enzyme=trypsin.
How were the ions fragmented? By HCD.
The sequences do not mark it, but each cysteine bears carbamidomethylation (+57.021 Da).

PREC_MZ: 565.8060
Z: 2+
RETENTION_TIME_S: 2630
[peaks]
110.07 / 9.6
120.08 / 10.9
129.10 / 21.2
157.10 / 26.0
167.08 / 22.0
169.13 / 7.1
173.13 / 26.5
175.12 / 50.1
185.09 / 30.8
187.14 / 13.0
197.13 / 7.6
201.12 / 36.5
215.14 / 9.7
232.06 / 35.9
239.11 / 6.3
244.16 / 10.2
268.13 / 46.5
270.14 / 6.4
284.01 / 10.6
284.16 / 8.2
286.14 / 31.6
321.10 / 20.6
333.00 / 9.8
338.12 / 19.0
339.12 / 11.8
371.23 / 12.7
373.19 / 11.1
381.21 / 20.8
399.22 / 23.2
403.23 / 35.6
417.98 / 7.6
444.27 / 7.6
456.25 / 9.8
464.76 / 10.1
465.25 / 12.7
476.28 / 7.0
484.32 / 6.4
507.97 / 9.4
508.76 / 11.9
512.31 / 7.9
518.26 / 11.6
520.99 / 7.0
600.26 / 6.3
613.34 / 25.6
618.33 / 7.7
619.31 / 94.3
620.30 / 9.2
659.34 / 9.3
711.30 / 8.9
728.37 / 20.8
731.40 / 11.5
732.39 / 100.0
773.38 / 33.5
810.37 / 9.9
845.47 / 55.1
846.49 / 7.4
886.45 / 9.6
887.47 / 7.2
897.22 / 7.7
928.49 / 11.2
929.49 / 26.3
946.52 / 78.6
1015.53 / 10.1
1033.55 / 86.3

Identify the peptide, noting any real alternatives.
- PSTLLTN(deam)LDR (99%)

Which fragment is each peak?
157.10 a2 | 167.08 b2-H2O | 175.12 y1 | 185.09 b2 | 187.14 int(TL-CO) | 197.13 int(TL-H2O) | 215.14 int(TL) | 268.13 b3-H2O | 286.14 b3 | 371.23 a4 | 381.21 b4-H2O | 399.22 b4 | 403.23 y3 | 464.76 y8-H2O++ | 465.25 y8-NH3++ | 484.32 a5 | 508.76 y9-NH3++ | 512.31 b5 | 518.26 y4 | 619.31 y5 | 732.39 y6 | 845.47 y7 | 929.49 y8-NH3 | 946.52 y8 | 1015.53 y9-H2O | 1033.55 y9

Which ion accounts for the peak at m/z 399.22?
Assignment for m/z 399.22: b4, i.e. the first 4 residues (PSTL), charge 1+.

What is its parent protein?
Relaxin-3 receptor 2 (RXFP4, Q8TDU9), residues 361 to 370.

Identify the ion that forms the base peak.
What appears at m/z 732.39 is y6, namely the last 6 residues (LTNLDR), charge 1+.

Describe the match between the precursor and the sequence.
m/z calculated: 565.8062. Resulting error: -0.4 ppm.